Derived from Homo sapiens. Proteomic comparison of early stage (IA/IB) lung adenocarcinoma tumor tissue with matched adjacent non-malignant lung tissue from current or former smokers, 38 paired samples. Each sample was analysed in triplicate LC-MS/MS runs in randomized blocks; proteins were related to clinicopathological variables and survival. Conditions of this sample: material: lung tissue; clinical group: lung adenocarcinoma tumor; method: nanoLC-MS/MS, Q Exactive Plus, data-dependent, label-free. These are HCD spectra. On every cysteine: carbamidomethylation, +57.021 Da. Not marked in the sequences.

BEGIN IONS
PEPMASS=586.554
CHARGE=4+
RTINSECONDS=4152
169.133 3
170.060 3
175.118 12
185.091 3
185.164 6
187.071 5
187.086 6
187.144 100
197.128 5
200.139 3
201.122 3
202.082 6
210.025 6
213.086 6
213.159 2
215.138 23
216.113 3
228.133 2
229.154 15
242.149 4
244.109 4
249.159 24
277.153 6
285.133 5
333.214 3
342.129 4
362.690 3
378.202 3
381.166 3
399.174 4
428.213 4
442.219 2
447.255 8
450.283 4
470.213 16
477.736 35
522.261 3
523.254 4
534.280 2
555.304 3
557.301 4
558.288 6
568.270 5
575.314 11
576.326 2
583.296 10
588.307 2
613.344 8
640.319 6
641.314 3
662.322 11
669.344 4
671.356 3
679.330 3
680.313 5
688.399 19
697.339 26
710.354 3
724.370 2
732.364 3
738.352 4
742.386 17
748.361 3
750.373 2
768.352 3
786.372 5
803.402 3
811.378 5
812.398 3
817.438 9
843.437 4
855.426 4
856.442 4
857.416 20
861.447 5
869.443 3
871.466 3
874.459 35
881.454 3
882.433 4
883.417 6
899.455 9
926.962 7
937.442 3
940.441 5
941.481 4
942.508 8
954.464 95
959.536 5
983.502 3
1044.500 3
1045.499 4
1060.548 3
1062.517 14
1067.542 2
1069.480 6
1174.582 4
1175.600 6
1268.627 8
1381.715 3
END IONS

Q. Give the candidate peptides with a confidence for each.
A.
- TLYLDNNKISNIPDEYFKR | 99%

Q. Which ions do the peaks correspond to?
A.
175.118  y1
185.091  internal PD-CO
187.144  a2
197.128  b2-H2O
200.139  internal NI-CO
201.122  internal IS
202.082  internal SN
213.086  internal PD
215.138  b2
228.133  internal NI
249.159  internal LY-CO
277.153  internal LY
342.129  internal PDE
362.690  y5-H2O++
378.202  b3
450.283  y3
477.736  y7++
534.280  y8++
588.307  b5-H2O
613.344  y4
710.354  y17+++
724.370  y5-H2O
742.386  y5
857.416  y6
869.443  y14++
926.962  y15++
937.442  y7-NH3
954.464  y7
983.502  y16++
1067.542  y8
1268.627  y10
1381.715  y11

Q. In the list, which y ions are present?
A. y1, y3, y4, y5, y6, y7, y8, y10, y11, y14, y15, y16 and y17.

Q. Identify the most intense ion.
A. m/z 187.144 = a2; the first 2 residues (TL), charge 1+, minus CO.